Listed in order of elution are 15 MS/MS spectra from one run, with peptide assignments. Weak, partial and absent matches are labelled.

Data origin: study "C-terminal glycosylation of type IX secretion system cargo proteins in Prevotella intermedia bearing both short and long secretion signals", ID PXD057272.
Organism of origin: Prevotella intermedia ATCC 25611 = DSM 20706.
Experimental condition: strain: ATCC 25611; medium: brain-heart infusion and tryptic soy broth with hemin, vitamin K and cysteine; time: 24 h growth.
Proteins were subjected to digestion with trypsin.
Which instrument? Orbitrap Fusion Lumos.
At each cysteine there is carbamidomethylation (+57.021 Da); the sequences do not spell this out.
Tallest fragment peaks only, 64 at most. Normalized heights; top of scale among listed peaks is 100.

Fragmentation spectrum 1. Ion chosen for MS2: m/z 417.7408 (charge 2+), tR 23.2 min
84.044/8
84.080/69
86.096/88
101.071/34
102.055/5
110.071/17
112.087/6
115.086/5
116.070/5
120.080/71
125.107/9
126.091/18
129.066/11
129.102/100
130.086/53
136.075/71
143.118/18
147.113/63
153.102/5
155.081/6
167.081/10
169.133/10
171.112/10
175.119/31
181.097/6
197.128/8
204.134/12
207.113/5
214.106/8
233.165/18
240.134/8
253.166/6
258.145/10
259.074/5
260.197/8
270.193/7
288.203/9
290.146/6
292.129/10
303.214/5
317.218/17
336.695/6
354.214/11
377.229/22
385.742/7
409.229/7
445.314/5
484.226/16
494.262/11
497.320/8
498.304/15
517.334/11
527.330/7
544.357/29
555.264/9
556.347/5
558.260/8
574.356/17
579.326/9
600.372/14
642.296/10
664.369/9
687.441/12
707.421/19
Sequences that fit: {"[+42.0106]-KM[+15.9949]SLGIK": "90%"}
Elemental formula: C36H67N9O11S
Calculated mass: 833.4681 Da
Explained intensity: 44%
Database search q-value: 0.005
Precursor neutral mass: 833.467 Da
Annotation:
immonium K-17: 84.08
immonium L/I: 86.10
y1-18: 129.10
y1-17: 130.09
a1: 143.12
y1: 147.11
b1: 171.11
SLG-18 internal: 240.13
SLG internal: 258.15
y2: 260.20
y3: 317.22
parent-64^2: 385.74
parent-17^2: 409.23
y5: 517.33
b5-17: 558.26
y6-64: 600.37
y6: 664.37

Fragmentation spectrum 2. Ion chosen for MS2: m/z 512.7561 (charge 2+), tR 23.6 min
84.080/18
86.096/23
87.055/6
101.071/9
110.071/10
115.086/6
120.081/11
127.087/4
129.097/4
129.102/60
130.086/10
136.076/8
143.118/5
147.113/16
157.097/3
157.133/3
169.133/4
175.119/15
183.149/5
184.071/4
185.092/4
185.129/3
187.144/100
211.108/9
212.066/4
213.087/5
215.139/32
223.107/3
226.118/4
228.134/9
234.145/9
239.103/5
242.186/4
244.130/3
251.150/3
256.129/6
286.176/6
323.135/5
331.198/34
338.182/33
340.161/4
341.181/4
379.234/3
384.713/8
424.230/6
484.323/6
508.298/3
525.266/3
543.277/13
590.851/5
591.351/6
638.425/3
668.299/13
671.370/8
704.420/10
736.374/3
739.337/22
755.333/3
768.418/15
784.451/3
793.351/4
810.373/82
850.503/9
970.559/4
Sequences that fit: {"TLAANTDYR": "98%"}
Elemental formula: C43H69N13O16
Calculated mass: 1023.4985 Da
Explained intensity: 47%
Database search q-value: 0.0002
Precursor neutral mass: 1023.498 Da
Annotation:
immonium L/I: 86.10
immonium N: 87.06
immonium Y: 136.08
LA-28 internal: 157.13
y1: 175.12
LA internal: 185.13
a2: 187.14
b2: 215.14
b3: 286.18
y2: 338.18
y5: 668.30
y6: 739.34
y7-17: 793.35
y7: 810.37

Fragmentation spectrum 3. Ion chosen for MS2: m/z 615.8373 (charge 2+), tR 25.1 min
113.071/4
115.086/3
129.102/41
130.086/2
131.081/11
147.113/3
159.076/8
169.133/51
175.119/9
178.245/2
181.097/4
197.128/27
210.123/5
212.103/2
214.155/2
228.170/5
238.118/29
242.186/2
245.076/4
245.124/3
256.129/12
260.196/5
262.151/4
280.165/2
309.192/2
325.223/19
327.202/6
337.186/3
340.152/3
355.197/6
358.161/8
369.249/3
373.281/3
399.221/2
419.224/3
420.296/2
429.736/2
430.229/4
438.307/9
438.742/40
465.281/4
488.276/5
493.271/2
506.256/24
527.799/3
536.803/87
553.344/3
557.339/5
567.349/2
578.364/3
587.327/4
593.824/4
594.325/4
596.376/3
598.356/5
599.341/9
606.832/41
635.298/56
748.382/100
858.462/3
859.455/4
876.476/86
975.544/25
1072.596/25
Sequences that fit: {"GTPVKIE[+14.0157]SE[+14.0157]SR": "90%"}
Elemental formula: C52H91N15O19
Calculated mass: 1229.6616 Da
Explained intensity: 81%
Precursor neutral mass: 1229.660 Da
Annotation:
a2: 131.08
b2: 159.08
PV-28 internal: 169.13
y1: 175.12
PV internal: 197.13
VK internal: 228.17
b3-18: 238.12
KI internal: 242.19
y2-17: 245.12
b3: 256.13
y2: 262.15
PVK internal: 325.22
a4: 327.20
b4-18: 337.19
b4: 355.20
y7-18^2: 429.74
y7-17^2: 430.23
PVKI internal: 438.31
y7^2: 438.74
b5-18: 465.28
y8^2: 488.28
y9-18^2: 527.80
y9^2: 536.80
b6-18: 578.36
y10^2: 587.33
b6: 596.38
parent-18^2: 606.83
y5: 635.30
y6: 748.38
y7-18: 858.46
y7-17: 859.46
y7: 876.48
y8: 975.54
y9: 1072.60

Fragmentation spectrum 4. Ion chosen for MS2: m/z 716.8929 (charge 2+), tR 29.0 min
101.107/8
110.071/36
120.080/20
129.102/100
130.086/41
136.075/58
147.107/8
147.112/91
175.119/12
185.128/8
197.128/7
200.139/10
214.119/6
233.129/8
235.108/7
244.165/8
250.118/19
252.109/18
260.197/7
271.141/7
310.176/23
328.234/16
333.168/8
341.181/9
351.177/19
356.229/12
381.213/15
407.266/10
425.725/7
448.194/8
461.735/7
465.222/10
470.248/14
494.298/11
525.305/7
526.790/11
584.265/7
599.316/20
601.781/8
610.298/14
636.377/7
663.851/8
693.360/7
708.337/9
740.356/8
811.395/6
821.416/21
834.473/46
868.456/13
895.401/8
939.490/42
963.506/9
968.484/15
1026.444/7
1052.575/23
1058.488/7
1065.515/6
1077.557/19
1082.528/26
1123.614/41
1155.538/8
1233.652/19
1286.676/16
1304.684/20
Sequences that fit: no reliable match
Precursor neutral mass: 1431.771 Da

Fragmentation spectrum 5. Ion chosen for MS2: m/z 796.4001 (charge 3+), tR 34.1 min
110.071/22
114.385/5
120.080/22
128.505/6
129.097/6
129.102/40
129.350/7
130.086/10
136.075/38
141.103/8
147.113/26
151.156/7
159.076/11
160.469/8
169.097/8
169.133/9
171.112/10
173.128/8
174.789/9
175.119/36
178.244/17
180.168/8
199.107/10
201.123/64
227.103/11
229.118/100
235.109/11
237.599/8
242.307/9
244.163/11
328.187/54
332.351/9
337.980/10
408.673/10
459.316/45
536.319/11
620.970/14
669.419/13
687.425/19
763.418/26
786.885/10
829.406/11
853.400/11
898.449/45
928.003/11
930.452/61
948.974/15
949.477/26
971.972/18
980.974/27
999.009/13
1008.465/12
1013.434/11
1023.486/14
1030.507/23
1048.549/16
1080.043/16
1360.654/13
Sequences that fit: {"VEVVTPEENM[+15.9949]GDVIGDLN[+0.9840]KRR": "85%"}
Elemental formula: C99H167N29O37S
Calculated mass: 2386.1798 Da
Explained intensity: 53%
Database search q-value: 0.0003
Precursor neutral mass: 2386.178 Da
Annotation:
IG internal: 171.11
y1: 175.12
TP internal: 199.11
a2: 201.12
PE internal: 227.10
b2: 229.12
b3: 328.19
y3: 459.32
y9^2: 536.32
y5: 687.43
y16-64^2: 898.45
y16^2: 930.45
y17-64^2: 948.97
y17-64^2+i: 949.48
y17-18^2: 971.97
y17^2: 980.97
y18^2: 1030.51
y19^2: 1080.04

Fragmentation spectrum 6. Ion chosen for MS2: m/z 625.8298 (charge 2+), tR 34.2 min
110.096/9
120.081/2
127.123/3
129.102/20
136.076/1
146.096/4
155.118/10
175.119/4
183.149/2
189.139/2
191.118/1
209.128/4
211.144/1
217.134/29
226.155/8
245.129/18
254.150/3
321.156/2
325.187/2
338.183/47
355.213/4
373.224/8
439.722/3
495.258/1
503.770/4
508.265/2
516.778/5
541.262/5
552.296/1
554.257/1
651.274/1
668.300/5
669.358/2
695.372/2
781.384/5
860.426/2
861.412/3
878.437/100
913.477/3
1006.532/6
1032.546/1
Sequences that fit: {"[+26.0157]-FAKPINTDYR": "55%"}
Precursor neutral mass: 1249.645 Da
Annotation:
immonium F: 120.08
immonium Y: 136.08
a1: 146.10
y1: 175.12
PI-28 internal: 183.15
PI internal: 211.14
a2: 217.13
KP internal: 226.16
b2: 245.13
y2-17: 321.16
PIN internal: 325.19
y2: 338.18
b3-18: 355.21
b3: 373.22
y7^2: 439.72
y8-17^2: 495.26
y8^2: 503.77
PINTD internal: 541.26
y4: 554.26
y5-17: 651.27
y5: 668.30
y6: 781.38
y7-18: 860.43
y7-17: 861.41
y7: 878.44
b8: 913.48
y8: 1006.53

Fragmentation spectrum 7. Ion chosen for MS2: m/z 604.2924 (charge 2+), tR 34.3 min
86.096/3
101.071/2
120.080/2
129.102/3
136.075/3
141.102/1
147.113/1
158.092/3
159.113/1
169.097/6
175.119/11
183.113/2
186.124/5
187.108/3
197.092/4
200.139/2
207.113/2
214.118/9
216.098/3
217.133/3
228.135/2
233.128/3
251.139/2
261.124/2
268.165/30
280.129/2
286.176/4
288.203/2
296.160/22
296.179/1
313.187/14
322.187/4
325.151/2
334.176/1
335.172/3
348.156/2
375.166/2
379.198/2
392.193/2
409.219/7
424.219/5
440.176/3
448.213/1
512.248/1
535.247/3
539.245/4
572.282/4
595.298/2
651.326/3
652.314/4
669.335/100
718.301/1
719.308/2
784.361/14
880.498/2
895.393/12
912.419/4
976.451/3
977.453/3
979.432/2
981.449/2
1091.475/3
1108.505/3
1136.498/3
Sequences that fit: {"VNVQ[-17.0265]DPYSFR": "40%", "VN[-17.0265]VQDPYSFR": "10%"}
These differ only in where the modification sits.
Precursor neutral mass: 1206.570 Da
Annotation (top candidate):
immonium F: 120.08
immonium Y: 136.08
y1-17: 158.09
y1: 175.12
a2: 186.12
b2-17: 197.09
b2: 214.12
PY-28 internal: 233.13
PY internal: 261.12
b3-17: 296.16
b3: 313.19
y2: 322.19
NVQ[-17.0265] internal: 325.15
y5^2: 335.17
PYS internal: 348.16
y3-17: 392.19
y3: 409.22
b4: 424.22
NVQ[-17.0265]D internal: 440.18
b5: 539.25
y4: 572.28
y5-18: 651.33
y5-17: 652.31
y5: 669.34
y6: 784.36
y7: 895.39
y8-18: 976.45
y8-18+i: 977.45
y9-17: 1091.48
y9: 1108.51

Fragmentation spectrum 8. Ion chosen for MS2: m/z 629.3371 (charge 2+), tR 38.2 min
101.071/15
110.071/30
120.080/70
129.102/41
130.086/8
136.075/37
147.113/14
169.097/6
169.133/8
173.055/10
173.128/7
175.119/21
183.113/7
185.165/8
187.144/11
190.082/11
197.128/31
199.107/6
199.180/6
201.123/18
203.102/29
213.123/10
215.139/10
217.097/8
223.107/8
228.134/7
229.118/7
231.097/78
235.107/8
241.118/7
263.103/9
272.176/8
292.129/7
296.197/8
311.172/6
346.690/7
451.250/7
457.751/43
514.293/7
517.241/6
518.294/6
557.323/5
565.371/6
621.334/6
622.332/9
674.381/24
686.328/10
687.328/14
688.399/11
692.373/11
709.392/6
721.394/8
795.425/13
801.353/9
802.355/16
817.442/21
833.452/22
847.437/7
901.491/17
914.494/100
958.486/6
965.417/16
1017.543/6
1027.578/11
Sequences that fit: {"TELPE[+14.0157]GVTLER": "85%"}
Elemental formula: C54H92N14O20
Calculated mass: 1256.6612 Da
Explained intensity: 34%
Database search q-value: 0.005
Precursor neutral mass: 1256.660 Da
Annotation:
y1: 175.12
a2: 203.10
b2: 231.10
y8^2: 457.75
y9^2: 514.29
y4: 518.29
y6: 674.38
y7: 817.44
y8: 914.49
y9: 1027.58

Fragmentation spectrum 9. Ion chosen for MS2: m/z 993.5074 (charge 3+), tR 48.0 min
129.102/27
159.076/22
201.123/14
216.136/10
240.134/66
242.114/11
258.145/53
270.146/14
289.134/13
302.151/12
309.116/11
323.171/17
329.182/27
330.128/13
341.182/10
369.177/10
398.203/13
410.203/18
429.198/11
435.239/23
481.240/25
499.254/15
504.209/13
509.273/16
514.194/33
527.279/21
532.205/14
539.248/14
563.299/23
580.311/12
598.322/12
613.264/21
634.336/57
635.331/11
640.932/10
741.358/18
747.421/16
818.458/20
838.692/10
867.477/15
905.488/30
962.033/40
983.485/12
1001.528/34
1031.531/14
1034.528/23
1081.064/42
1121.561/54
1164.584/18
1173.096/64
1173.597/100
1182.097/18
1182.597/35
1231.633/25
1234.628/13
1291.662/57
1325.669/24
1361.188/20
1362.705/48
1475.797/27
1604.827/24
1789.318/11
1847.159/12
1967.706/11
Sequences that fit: {"ASVASTVW[+15.9949]VDDVKELAGLSESAIAQCKK": "90%"}
Elemental formula: C128H212N34O45S
Calculated mass: 2977.5067 Da
Explained intensity: 70%
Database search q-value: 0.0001
Precursor neutral mass: 2977.500 Da
Annotation:
y1-18: 129.10
b2: 159.08
TV internal: 201.12
b3-18: 240.13
b3: 258.15
CK internal: 289.13
VW[+15.9949] internal: 302.15
b4: 329.18
VDD internal: 330.13
b5-18: 398.20
VDDV internal: 429.20
y3: 435.24
b6-18: 499.25
W[+15.9949]VDD internal: 532.21
y4: 563.30
b7-18: 598.32
y5: 634.34
y6: 747.42
y7: 818.46
y8: 905.49
y19^2: 1031.53
y9: 1034.53
y20^2: 1081.06
y10: 1121.56
b23-17^2: 1164.58
b23^2: 1173.10
y21-17^2: 1173.60
y21^2: 1182.10
y21^2+i: 1182.60
y22^2: 1231.63
y12: 1291.66
y24^2: 1325.67
y25^2: 1361.19
y13: 1362.71
y14: 1475.80
y15: 1604.83

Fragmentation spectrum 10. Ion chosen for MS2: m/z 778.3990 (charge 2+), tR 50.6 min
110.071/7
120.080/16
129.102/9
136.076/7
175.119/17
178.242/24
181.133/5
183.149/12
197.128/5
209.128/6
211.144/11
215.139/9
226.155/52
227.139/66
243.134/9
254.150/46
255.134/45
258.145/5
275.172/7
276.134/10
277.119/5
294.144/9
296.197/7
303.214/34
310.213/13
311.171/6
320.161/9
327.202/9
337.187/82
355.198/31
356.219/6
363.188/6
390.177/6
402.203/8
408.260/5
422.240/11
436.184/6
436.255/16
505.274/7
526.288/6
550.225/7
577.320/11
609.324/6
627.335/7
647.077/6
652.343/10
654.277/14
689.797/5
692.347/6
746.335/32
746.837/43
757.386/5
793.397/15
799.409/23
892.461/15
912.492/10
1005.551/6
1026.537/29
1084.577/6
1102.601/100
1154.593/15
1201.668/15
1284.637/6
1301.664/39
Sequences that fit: {"[+26.0157]-EVFQNLFFSDKR": "85%"}
Calculated mass: 1554.7831 Da
Explained intensity: 31%
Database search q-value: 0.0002
Precursor neutral mass: 1554.783 Da
Annotation:
immonium F: 120.08
y1: 175.12
a2: 227.14
b2: 255.13
y2: 303.21
FQN internal: 390.18
b3: 402.20
y4: 505.27
y5: 652.34
b6: 757.39
y6: 799.41
y7: 912.49
y8: 1026.54
y9: 1154.59
y10-17: 1284.64
y10: 1301.66

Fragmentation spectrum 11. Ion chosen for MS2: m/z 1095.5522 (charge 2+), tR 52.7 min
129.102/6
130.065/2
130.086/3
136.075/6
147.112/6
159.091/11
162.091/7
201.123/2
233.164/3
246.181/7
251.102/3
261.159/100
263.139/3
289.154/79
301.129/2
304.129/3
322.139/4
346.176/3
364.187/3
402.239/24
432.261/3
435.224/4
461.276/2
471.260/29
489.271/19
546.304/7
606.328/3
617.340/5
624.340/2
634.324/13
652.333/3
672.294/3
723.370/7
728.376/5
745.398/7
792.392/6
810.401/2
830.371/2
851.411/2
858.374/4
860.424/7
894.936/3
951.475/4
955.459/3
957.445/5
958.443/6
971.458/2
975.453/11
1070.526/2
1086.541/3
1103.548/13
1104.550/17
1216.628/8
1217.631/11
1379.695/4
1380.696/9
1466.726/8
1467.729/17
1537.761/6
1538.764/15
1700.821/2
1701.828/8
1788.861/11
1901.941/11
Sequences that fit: {"[+43.0058]-YVLSFASYIKDDQAGGWVK": "65%"}
Precursor neutral mass: 2189.090 Da
Annotation:
y1-18: 129.10
y1-17: 130.09
immonium Y: 136.08
y1: 147.11
immonium W: 159.09
y2: 246.18
GGW internal: 301.13
ASY-18 internal: 304.13
ASY internal: 322.14
SYI-18 internal: 346.18
SYI internal: 364.19
y3: 432.26
ASYI internal: 435.22
y5: 546.30
y6: 617.34
y7-17: 728.38
y7: 745.40
b15^2: 851.41
y8: 860.42
y9-18: 957.45
y9-18+i: 958.44
y9: 975.45
parent-18^2: 1086.54
y10: 1103.55
y10+i: 1104.55
y11: 1216.63
y11+i: 1217.63
y12: 1379.70
y13: 1466.73
y14: 1537.76

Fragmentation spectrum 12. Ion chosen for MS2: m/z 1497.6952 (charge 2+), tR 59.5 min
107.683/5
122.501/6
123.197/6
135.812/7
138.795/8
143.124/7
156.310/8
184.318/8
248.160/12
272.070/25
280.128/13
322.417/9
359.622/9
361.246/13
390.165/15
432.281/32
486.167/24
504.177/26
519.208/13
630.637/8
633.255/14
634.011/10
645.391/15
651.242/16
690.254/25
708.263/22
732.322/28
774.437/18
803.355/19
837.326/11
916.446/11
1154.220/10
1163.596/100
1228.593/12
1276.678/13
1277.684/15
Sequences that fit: {"[+42.0106]-SCVDFGFSSVM[+15.9949]IDGSALPYEENVALTK": "40%"}
Precursor neutral mass: 2993.376 Da
Annotation:
y2: 248.16
b2-18: 272.07
y3: 361.25
PYE internal: 390.17
y4: 432.28
b4-18: 486.17
b4: 504.18
PYEE internal: 519.21
PYEEN internal: 633.26
y6: 645.39
b5: 651.24
b6-18: 690.25
b6: 708.26
PYEENV internal: 732.32
y7: 774.44
b7-18: 837.33
y10: 1163.60
y11: 1276.68
y11+i: 1277.68

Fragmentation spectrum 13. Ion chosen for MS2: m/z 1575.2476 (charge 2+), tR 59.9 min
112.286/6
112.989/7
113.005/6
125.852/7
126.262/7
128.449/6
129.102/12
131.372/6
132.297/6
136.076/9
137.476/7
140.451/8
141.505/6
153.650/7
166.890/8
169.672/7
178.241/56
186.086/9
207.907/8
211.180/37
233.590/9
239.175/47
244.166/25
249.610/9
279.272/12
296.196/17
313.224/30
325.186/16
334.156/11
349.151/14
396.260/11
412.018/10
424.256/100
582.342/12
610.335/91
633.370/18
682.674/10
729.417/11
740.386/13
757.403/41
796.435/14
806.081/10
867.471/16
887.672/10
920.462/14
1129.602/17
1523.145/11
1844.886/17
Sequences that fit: {"[+26.0157]-VLGQWFYEEQGETTYYYVAYNFKPK": "40%"}
Precursor neutral mass: 3148.481 Da
Annotation:
y1-18: 129.10
immonium Y: 136.08
GQ internal: 186.09
a2: 211.18
b2: 239.18
y2: 244.17
b3: 296.20
WF internal: 334.16
AYN internal: 349.15
a4: 396.26
b4: 424.26
a5: 582.34
b5: 610.34
y5: 633.37
b6: 757.40
y6: 796.44
y7: 867.47
b7: 920.46
y9: 1129.60

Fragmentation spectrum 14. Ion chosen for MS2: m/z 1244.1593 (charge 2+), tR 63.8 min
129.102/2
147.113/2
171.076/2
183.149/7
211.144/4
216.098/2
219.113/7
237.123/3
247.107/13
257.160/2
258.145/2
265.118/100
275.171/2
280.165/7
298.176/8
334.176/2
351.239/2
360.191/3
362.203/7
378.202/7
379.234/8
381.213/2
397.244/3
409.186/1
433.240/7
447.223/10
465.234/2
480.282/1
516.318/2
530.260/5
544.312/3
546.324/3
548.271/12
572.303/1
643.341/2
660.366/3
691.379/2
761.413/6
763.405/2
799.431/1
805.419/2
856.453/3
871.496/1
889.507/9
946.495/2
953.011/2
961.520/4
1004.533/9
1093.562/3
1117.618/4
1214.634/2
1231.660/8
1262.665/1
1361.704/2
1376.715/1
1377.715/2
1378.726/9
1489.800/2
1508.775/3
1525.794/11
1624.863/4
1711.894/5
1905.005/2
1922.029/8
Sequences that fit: {"ELISTPISVFFNIDKTNIASQK with a sodium ion in place of a proton (+21.982 Da) (unlocalised)": "90%"}
Precursor neutral mass: 2486.304 Da
Annotation:
y1-18: 129.10
y1: 147.11
PI-28 internal: 183.15
PI internal: 211.14
TN internal: 216.10
a2: 237.12
b2-18: 247.11
y2-18: 257.16
y2-17: 258.15
b2: 265.12
y2: 275.17
PIS-18 internal: 280.17
PIS internal: 298.18
SVF internal: 334.18
b3-18: 360.19
y3: 362.20
b3: 378.20
PISV internal: 397.24
FFN internal: 409.19
y4: 433.24
b4-18: 447.22
b4: 465.23
PISVF internal: 544.31
y5: 546.32
b5-18: 548.27
y6-17: 643.34
y6: 660.37
PISVFF internal: 691.38
y7: 761.41
y13^2: 763.41
y15^2: 856.45
y8-18: 871.50
y8: 889.51
y17-17^2: 953.01
y17^2: 961.52
y9: 1004.53
y10: 1117.62
y11-17: 1214.63
y11: 1231.66
y12-17: 1361.70
y12: 1378.73
y13-17: 1508.78
y13: 1525.79
y14: 1624.86
y15: 1711.89
y17-17: 1905.01
y17: 1922.03

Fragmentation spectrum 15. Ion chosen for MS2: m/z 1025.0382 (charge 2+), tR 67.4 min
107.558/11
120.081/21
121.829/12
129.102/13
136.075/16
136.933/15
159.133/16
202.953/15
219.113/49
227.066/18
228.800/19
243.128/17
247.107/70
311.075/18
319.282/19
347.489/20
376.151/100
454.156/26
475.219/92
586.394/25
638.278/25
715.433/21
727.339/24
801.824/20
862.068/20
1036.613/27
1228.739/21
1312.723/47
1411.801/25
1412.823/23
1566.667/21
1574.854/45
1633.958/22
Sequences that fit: {"[+42.0106]-GFEVYVFEALHEIGGVLK": "35%"}
Precursor neutral mass: 2048.062 Da
Annotation:
immonium F: 120.08
y1-18: 129.10
immonium Y: 136.08
a2: 219.11
b2: 247.11
b3: 376.15
b4: 475.22
y6: 586.39
b5: 638.28
y7: 715.43
y10: 1036.61
y12: 1312.72
y13: 1411.80
y14: 1574.85